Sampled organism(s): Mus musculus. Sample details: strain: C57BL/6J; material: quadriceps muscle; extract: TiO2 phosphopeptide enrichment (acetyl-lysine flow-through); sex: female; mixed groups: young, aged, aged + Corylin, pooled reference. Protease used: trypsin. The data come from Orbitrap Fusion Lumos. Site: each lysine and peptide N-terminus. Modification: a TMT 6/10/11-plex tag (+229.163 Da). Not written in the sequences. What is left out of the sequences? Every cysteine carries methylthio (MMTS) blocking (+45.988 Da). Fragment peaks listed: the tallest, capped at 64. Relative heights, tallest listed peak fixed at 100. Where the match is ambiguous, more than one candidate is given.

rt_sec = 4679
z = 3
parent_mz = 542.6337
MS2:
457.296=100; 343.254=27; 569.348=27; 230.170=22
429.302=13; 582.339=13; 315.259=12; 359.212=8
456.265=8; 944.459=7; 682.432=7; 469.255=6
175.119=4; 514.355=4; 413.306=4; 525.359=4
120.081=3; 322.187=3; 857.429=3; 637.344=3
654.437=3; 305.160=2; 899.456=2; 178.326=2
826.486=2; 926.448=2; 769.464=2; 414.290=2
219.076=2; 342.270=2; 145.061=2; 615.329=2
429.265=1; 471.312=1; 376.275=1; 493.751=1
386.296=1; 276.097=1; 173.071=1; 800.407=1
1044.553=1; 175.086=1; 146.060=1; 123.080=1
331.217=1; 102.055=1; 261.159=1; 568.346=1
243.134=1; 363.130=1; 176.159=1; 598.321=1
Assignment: EPLISGW[Dioxidation]LFFR
Match probability: 90%
Formula: C76[13C]4H117N16[15N]O19 | Error: -1.4 ppm | Intensity explained: 39% | Cleavages seen: 10 of 10 | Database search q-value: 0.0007 | Order not shown by the fragments: none
Peaks accounted for: y1 = 175.12 | y2 = 322.19 | y3 = 469.26 | y4 = 582.34 | y5 = 800.41 | y6 = 857.43 | y7 = 944.46 | b1 = 359.21 | b2 = 456.27 | b3 = 569.35 | b4 = 682.43 | b5 = 769.46 | b6 = 826.49 | b7 = 1044.55 | y2-NH3 = 305.16 | y7-H2O = 926.45 | a1 = 331.22 | a4 = 654.44 | int. SGW[Dioxidation] = 363.13 | imm E = 102.06 | imm F = 120.08 | tag ion = 230.17